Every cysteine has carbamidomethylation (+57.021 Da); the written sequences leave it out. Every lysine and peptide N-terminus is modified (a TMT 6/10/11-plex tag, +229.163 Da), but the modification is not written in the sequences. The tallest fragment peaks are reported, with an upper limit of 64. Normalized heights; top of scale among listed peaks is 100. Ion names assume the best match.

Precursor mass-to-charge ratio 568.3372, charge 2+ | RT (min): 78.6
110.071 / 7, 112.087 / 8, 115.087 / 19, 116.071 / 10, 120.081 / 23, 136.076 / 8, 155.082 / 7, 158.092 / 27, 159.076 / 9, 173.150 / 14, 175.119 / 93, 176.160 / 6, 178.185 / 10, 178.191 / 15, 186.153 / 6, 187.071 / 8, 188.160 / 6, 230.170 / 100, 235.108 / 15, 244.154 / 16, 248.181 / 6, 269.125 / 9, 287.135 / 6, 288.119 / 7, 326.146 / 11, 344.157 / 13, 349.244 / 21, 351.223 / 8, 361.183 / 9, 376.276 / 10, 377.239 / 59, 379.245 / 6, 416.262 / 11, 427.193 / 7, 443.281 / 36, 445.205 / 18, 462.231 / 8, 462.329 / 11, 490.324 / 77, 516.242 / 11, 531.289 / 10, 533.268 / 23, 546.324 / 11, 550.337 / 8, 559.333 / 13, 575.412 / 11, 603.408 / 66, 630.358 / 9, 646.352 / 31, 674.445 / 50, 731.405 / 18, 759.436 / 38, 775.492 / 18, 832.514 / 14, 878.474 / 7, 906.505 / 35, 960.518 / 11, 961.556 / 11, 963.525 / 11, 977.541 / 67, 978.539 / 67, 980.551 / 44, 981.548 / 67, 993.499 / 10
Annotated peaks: imm. R-NH3 (112.087), imm. F (120.081), y_1-NH3 (158.092), internal TG (159.076), y_1 (175.119), internal GE (187.071), whole tag (230.170), y_2-NH3 (287.135), internal TGE (288.119), y_3-NH3 (344.157), a_1 (349.244), y_3 (361.183), b_1 (377.239), y_4-NH3 (445.205), y_4 (462.231), a_2 (462.329), b_2 (490.324), y_5-NH3 (516.242), y_5 (533.268), precursor-H2O++ (559.333), a_3 (575.412), b_3 (603.408), y_6 (646.352), b_4 (674.445), y_7 (759.436), b_5 (775.492), b_6 (832.514), b_7 (961.556)
Proposed sequence: FLIATGER
Reliability: near certain, 99%
Modified residues: only the fixed ones | Calculated monoisotopic mass: 1134.6600 Da | Precursor mass error: -0.1 ppm | Matched intensity: 56% | Bonds covered: 7 of 7 | Order taken from the database: none

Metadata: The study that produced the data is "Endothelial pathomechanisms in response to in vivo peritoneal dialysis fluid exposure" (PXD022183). Species: Homo sapiens. The enzyme used for digestion was trypsin. Instrument and fragmentation method: Q Exactive, HCD.